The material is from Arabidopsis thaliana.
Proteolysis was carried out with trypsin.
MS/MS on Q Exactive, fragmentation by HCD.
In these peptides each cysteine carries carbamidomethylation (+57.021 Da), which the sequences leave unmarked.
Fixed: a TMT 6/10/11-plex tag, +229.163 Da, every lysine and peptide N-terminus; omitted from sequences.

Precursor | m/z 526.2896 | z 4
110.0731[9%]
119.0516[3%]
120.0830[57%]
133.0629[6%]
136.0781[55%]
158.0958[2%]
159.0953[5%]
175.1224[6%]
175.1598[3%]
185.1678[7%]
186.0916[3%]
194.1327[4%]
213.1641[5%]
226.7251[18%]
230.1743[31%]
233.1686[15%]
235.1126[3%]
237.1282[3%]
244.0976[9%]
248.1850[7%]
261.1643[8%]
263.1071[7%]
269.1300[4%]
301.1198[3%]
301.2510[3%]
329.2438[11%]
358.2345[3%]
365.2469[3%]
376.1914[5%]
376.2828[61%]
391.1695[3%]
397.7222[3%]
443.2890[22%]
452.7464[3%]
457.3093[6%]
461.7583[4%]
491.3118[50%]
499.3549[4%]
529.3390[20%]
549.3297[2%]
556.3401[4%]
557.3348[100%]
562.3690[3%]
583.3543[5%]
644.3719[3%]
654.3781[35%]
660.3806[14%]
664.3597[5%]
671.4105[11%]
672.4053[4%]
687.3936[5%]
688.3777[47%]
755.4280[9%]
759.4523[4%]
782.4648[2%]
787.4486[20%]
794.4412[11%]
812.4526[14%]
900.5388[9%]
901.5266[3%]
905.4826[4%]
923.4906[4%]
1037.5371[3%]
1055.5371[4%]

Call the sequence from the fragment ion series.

The precursor, m/z 526.2896 with charge state 4+, has neutral mass 2101.129 Da.

y ions in order from the C-terminus, measured from water plus a proton (19.018):
y1 376.2828: +357.2650 = K(+229.16)
y2 491.3118: +115.0290 = D
y3 654.3781: +163.0663 = Y
y4 755.4280: +101.0499 = T
y5 812.4526: +57.0246 = G
y7 1055.5371: +243.0845 = maybe D + Q, or E + N, or G + W; order not shown
What is left from the last y ion to MH+: 1046.60 = a gap of unknown composition

b ions, from the N-terminus, starting at a proton (1.007):
b1 329.2438: +328.2365 = V with the terminal +229.16
b2 443.2890: +114.0452 = N
b3 557.3348: +114.0458 = N
b4 688.3777: +131.0429 = M
b5 787.4486: +99.0709 = V
b6 900.5388: +113.0902 = L/I

Given the precursor mass, the b ion at 900.5388 and the y ion at 1055.5371 break bonds that are 147.07 apart: F

Partial sequence: VNNMVLF<gap 243.0845>GTYDK. Any L could be I.

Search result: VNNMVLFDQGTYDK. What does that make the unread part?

243.0845: DQ, 243.086 by calculation
Whole peptide: calculated 2101.092 Da, measured 2101.129.

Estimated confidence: 99%
Fragment assignments: 557.33 [b3+]; 376.28 [y1+]; 120.08 [imm(F)]; 136.08 [imm(Y)]; 491.31 [y2+]; 688.38 [b4+]; 654.38 [y3+]; 230.17 [tag ion]; 443.29 [b2+]; 529.34 [a3+]; 787.45 [b5+]; 233.17 [int. LF-CO]; 812.45 [y5+]; 660.38 [a4+]; 794.44 [y5-H2O+]; 329.24 [b1+]; 244.10 [int. DQ]; 755.43 [y4+]; 900.54 [b6+]; 261.16 [int. LF]; 185.17 [int. VL-CO]; 263.11 [int. FD]; 376.19 [int. LFD]; 213.16 [int. VL]; 923.49 [y6-NH3+]; 1055.54 [y7+]; 759.45 [a5+]; 461.76 [y6-H2O++]; 235.11 [int. FD-CO]; 301.25 [a1+]; 391.17 [int. FDQ]; 301.12 [int. DQG]; 397.72 [y5-H2O++]; 1037.54 [y7-H2O+]; 186.09 [int. QG]; 158.10 [int. QG-CO]